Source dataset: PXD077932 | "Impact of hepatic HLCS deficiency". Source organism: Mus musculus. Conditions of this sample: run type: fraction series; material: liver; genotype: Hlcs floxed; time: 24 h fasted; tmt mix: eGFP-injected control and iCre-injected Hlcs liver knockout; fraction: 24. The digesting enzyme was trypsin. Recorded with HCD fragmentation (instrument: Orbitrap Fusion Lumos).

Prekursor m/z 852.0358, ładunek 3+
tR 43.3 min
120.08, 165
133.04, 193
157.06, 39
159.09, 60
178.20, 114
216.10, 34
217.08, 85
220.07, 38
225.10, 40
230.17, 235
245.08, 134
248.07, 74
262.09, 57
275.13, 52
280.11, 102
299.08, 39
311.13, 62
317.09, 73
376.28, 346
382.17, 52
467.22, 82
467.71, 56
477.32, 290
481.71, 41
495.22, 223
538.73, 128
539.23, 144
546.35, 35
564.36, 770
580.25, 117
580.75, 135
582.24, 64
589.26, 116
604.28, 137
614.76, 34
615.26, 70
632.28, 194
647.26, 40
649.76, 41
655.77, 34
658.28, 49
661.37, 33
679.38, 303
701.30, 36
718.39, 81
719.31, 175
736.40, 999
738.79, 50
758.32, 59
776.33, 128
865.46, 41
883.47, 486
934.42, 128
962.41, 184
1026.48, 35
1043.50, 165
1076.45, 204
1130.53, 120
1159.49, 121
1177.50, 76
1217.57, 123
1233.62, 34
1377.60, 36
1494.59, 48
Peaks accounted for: 376.28 [y(1)+], 477.32 [y(2)+], 564.36 [y(3)+], 679.38 [y(4)+], 736.40 [y(5)+], 883.47 [y(6)+], 1043.50 [y(7)+], 1130.53 [y(8)+], 1217.57 [y(9)+], 1377.60 [y(10)+], 245.08 [b(2)+], 495.22 [b(4)+], 632.28 [b(5)+], 719.31 [b(6)+], 776.33 [b(7)+], 962.41 [b(8)+], 481.71 [b(8)++], 1076.45 [b(9)+], 538.73 [b(9)++], 1177.50 [b(10)+], 589.26 [b(10)++], 546.35 [y(3)-H2O+], 661.37 [y(4)-H2O+], 718.39 [y(5)-H2O+], 865.46 [y(6)-H2O+], 1026.48 [y(7)-NH3+], 701.30 [b(6)-H2O+], 758.32 [b(7)-H2O+], 1159.49 [b(10)-H2O+], 580.25 [b(10)-H2O++], 217.08 [a(2)+], 467.22 [a(4)+], 604.28 [a(5)+], 934.42 [a(8)+], 216.10 [int. NT], 220.07 [int. C(cam)S-CO], 225.10 [int. HS], 248.07 [int. C(cam)S], 262.09 [int. TC(cam)], 275.13 [int. HH], 120.08 [immonium F], 133.04 [immonium C(cam)], 159.09 [immonium W], 230.17 [whole tag], 539.23 [b(9)++ iso1], 580.75 [b(10)-H2O++ iso1]
Best candidate: DELHHSGWNTC(cam)SSC(cam)FGDSTK(tmt)
P(correct): 99%
PTMs: carbamidomethylation on C11, carbamidomethylation on C14 and a TMT 6/10/11-plex tag on K20 | Precursor error: +0.2 ppm | Share of listed intensity explained: 88% | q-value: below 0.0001 | Measured neutral mass: 2553.086 Da | Residues whose order the peaks leave open: D1-E2, L3-H4